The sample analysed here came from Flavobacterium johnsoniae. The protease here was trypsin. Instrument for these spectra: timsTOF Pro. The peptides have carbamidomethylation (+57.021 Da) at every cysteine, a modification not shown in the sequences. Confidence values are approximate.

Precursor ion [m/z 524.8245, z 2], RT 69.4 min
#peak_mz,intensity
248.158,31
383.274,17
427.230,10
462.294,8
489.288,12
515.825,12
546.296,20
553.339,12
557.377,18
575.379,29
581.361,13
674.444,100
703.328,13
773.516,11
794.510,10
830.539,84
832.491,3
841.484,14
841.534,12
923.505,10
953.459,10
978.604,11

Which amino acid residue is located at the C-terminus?
Lysine (K)

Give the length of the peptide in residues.
Number of residues: 10.

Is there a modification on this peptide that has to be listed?
No, nothing to report.

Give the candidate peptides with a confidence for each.
AFGVVLITTK [99%]

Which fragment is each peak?
  462.294 y4
  515.825 precursor-H2O^2+
  575.379 y5
  674.444 y6
  773.516 y7
  830.539 y8